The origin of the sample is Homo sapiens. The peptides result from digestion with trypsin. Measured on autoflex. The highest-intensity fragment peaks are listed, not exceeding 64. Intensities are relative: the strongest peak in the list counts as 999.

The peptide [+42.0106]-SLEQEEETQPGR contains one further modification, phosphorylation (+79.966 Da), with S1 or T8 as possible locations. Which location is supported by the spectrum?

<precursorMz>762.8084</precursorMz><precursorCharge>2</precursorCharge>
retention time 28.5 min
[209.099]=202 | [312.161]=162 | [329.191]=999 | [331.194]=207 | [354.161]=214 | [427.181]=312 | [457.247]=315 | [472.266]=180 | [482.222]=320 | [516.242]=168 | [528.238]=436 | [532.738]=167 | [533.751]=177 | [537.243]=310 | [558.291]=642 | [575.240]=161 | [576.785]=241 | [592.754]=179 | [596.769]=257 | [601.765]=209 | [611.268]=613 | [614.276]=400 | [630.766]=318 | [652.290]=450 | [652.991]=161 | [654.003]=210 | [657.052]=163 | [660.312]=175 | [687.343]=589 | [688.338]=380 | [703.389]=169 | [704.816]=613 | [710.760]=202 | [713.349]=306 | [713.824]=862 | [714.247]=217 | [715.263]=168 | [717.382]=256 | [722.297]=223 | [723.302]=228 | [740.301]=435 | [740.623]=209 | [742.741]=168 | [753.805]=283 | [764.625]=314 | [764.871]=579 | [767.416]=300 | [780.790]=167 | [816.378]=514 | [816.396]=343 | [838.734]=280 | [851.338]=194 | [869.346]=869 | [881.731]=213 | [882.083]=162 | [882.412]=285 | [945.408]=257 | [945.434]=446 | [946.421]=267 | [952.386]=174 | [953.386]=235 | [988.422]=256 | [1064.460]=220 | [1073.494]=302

Take y5 at 558.291, y6 at 687.343 and y7 at 816.378: this evidence fits S1 and not T8. The residue carrying it is S1: [+42.0106]-S[+79.9663]LEQEEETQPGR.

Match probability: 0.99
Peak annotations:
ion	m/z
y3	329.191
y4	457.247
y5	558.291
y6	687.343
y7	816.378
y8	945.434
y9	1073.494
y9^2+	537.243
y10^2+	601.765
y3-17	312.161
y9-18^2+	528.238
y10-18^2+	592.754
b3-98	354.161
b4-98	482.222
b5-98	611.268
b6-98	740.301
b7-98	869.346
parent-98^2+	713.824
parent-18^2+	753.805